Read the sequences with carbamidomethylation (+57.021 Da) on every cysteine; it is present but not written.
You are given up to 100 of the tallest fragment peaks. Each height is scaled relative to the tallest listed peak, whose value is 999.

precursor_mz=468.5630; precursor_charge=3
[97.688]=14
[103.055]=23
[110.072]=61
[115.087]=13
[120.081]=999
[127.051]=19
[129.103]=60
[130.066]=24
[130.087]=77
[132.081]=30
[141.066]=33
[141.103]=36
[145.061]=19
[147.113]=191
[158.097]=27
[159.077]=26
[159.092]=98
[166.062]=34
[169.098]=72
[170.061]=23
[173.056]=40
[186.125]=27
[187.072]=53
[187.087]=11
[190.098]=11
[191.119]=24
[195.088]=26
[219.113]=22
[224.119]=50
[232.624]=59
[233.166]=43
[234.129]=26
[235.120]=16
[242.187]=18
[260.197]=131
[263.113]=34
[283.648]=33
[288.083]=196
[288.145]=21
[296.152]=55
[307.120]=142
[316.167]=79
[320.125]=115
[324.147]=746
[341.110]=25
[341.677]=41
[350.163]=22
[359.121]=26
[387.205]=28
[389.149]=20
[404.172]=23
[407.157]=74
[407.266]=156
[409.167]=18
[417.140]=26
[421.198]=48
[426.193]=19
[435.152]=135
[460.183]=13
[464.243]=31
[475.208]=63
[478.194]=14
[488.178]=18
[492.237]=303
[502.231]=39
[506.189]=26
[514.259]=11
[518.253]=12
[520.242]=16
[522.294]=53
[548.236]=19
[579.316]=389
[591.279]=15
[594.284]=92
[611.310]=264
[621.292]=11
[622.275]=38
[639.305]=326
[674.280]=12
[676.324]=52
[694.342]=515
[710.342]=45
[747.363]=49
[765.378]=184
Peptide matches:
#1 WHPAFADGDFIK [99%]
Elemental formula: C68H90N16O17; Mass error: +0.1 ppm; Intensity explained: 80%; Backbone bonds with an ion: 10 of 11; Measured neutral mass: 1402.667 Da; Order not fixed by the main ion series: W1-H2
Interpreted peaks: imm(H) = 110.07, imm(F) = 120.08, y(1)-H2O = 129.10, y(1)-NH3 = 130.09, internal-PA-CO = 141.10, internal-DG-CO = 145.06, y(1) = 147.11, internal-AD-CO = 159.08, imm(W) = 159.09, internal-PA = 169.10, internal-DG = 173.06, internal-AD = 187.07, internal-AF-CO = 191.12, internal-AF = 219.11, internal-HP = 235.12, y(2)-H2O = 242.19, y(2) = 260.20, internal-DGD = 288.08, a(2) = 296.15, internal-PAF = 316.17, internal-GDF = 320.13, b(2) = 324.15, internal-ADGD = 359.12, internal-PAFA = 387.21, y(3) = 407.27, b(3) = 421.20, internal-DGDF = 435.15, a(4) = 464.24, b(4) = 492.24, internal-PAFAD = 502.23, y(4) = 522.29, y(5) = 579.32, a(5) = 611.31, b(5)-H2O = 621.29, b(5) = 639.31, y(6) = 694.34, b(6) = 710.34, y(7)-H2O = 747.36, y(7) = 765.38

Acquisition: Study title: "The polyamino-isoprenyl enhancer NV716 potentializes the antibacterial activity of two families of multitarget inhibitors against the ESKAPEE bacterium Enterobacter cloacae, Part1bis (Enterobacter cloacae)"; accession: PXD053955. organism=Enterobacter cloacae. Protease used: trypsin. The data come from Q Exactive Plus. Charge deconvolution was applied to those fragments whose charge was readable.